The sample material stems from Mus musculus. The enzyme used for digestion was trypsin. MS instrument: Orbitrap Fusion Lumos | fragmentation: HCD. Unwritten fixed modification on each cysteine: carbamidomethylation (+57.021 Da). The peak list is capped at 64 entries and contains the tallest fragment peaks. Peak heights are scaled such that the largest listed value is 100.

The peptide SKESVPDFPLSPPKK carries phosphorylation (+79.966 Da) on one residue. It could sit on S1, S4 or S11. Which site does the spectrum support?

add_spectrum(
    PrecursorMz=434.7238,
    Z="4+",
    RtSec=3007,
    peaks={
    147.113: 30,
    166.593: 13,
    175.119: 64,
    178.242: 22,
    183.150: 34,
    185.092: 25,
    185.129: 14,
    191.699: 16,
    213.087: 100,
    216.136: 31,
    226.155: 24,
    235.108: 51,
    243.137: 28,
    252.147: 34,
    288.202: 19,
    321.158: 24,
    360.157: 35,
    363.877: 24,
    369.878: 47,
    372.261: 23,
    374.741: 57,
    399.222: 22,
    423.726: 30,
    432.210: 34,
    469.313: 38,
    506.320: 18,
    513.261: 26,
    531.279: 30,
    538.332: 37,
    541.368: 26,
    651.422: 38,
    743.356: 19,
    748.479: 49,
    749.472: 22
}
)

Ion evidence (y7 2+ at 423.726, b4 at 432.210 and b5 at 531.279) fits S11, not S4. Ion(s) b2 at 216.136, y7 2+ at 423.726 and b4 at 432.210: match for S11, no match for S1. site: S11 | peptide: SKESVPDFPLS(+79.97)PPKK.

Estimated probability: 0.99
Labelled peaks:
- 213.09: internal PD
- 374.74: y7-H3PO4 2+
- 748.48: y7-H3PO4
- 651.42: y6-H3PO4
- 469.31: y4
- 538.33: y5-H3PO4
- 360.16: internal PDF
- 432.21: b4
- 216.14: b2
- 423.73: y7 2+
- 531.28: b5
- 147.11: y1
- 513.26: b5-H2O
- 185.09: internal PD-CO
- 226.16: internal PK
- 372.26: y3
- 743.36: b7